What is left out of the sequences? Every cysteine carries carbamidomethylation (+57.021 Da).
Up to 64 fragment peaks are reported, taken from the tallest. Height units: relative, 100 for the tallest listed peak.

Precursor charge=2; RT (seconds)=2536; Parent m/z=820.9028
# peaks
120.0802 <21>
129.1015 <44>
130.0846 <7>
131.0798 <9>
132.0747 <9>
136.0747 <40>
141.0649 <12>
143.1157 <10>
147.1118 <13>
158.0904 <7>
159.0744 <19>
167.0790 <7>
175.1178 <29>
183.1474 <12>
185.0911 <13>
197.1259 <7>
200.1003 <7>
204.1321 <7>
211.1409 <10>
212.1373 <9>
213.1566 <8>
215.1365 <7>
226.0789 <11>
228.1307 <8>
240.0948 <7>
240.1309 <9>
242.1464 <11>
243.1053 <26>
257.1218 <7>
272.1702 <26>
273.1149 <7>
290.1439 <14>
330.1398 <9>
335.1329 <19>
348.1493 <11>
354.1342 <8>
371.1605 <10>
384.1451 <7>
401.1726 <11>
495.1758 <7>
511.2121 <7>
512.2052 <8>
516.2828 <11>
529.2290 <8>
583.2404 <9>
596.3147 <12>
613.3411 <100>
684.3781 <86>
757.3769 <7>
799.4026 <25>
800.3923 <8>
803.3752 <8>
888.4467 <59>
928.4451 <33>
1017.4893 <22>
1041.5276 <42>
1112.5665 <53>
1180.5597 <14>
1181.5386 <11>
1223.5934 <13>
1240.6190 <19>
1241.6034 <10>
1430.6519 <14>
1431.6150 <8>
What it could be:
  SANQQALEDAPPFPR: firm
Mods: none
Monoisotopic mass: 1639.7954 Da
Precursor error: -2.7 ppm
Intensity explained: 55%
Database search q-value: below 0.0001
Protein: Rieske domain-containing protein (PTTT1_LOCUS29421, A0A8J9TPU2)
Residues: 46-60
Precursor neutral mass: 1639.791 Da
Stretches of unproven order: S1-A2, P12-F13
What each peak is: 613.34: y5 | 684.38: y6 | 1112.57: y10 | 1041.53: y9 | 928.45: y8 | 175.12: y1 | 243.11: int NQ | 272.17: y2 | 799.40: y7 | 120.08: F immonium | 159.07: b2 | 1240.62: y11 | 1223.59: y11-NH3 | 141.06: b2-H2O | 596.31: y5-NH3 | 516.28: y4 | 401.17: b4 | 583.24: b6-NH3 | 131.08: a2 | 512.21: b5-NH3 | 529.23: b5 | 158.09: y1-NH3 | 273.11: b3 | 384.15: b4-NH3 | 200.10: int QA | 257.12: int QQ

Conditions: Species sampled: Phaeodactylum tricornutum. The sample: material: cells. Proteins were proteolysed with trypsin. Instrument of acquisition: Q Exactive Plus.